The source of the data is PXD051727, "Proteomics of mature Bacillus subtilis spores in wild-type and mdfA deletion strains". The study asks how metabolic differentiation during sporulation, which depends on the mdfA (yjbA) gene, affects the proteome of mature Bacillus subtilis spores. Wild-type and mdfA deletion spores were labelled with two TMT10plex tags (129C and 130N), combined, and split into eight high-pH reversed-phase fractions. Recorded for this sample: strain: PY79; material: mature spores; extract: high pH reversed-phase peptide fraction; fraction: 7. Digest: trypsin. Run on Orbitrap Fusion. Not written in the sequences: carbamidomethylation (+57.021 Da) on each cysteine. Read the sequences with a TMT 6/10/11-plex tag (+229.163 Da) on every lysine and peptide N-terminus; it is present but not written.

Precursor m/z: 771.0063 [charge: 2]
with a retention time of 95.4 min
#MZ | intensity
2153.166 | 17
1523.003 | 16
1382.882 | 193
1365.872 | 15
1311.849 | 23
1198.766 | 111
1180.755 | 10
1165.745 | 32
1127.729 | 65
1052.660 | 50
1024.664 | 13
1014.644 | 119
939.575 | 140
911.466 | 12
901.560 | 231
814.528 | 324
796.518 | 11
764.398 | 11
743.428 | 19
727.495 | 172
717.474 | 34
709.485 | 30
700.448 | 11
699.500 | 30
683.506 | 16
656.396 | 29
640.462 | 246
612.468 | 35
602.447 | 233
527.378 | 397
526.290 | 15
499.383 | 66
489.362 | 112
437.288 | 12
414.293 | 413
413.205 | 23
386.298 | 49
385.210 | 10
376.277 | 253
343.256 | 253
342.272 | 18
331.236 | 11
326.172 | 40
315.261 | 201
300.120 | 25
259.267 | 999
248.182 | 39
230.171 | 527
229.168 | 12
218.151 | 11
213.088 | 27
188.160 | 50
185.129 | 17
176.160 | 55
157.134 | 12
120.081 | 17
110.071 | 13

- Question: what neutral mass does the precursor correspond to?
  1539.998 Da, i.e. (m/z − 1.00728) × 2.

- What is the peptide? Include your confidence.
  - IALLSPDLLK: confident

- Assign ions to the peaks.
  {"157.134": "internal-AL-CO", "185.129": "internal-AL", "213.088": "internal-PD", "230.171": "intact tag", "300.120": "internal-SPD", "315.261": "a1", "326.172": "internal-PDL", "343.256": "b1", "376.277": "y1", "386.298": "a2", "413.205": "internal-LSPD", "414.293": "b2", "489.362": "y2", "499.383": "a3", "527.378": "b3", "602.447": "y3", "612.468": "a4", "640.462": "b4", "699.500": "a5", "700.448": "y4-NH3", "709.485": "b5-H2O", "717.474": "y4", "727.495": "b5", "796.518": "y5-H2O", "814.528": "y5", "901.560": "y6", "939.575": "b7", "1014.644": "y7", "1024.664": "a8", "1052.660": "b8", "1127.729": "y8", "1165.745": "b9", "1180.755": "y9-H2O", "1198.766": "y9"}